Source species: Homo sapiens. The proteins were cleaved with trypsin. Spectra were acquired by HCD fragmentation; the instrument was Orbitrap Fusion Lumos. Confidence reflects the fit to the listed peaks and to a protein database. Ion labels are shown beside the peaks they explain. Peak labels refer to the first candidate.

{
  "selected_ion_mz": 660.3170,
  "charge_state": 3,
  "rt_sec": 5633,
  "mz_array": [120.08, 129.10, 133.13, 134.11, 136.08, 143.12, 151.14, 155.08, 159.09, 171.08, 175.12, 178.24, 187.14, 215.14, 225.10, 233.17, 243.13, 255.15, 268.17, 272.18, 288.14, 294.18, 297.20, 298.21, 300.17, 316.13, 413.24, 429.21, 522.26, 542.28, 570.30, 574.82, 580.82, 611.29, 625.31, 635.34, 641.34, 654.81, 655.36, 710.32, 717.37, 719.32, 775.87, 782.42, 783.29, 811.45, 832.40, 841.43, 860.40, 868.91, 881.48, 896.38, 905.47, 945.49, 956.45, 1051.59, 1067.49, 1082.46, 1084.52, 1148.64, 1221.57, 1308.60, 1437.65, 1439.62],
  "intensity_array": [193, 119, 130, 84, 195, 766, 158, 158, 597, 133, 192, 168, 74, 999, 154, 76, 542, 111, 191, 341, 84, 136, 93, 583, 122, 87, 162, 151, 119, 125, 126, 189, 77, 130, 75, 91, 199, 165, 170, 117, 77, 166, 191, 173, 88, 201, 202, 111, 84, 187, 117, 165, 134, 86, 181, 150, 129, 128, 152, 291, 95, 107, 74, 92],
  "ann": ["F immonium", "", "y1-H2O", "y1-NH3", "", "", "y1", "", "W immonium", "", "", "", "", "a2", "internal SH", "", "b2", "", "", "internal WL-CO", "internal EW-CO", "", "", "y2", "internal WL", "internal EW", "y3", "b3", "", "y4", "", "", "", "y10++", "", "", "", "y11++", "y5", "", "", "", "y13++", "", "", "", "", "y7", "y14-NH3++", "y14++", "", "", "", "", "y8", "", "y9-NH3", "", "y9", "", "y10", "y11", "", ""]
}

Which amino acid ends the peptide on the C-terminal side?
Lysine, symbol K.

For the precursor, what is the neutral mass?
1977.929 Da, found by subtracting 1.00728 from the m/z and multiplying the difference by 3.

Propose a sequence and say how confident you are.
IEWLESHQDADIEDFK(+4.03) (0.99)

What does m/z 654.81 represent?
The peak at m/z 654.81 is the ion y11++, which here means the last 11 residues (SHQDADIEDFK), charge 2+.

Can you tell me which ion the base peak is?
m/z 215.14 = a2; the first 2 residues (IE), charge 1+, minus CO.

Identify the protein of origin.
Endoplasmic reticulum chaperone BiP (HSPA5, P11021), residues 602 to 617.

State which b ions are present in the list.
b2 and b3.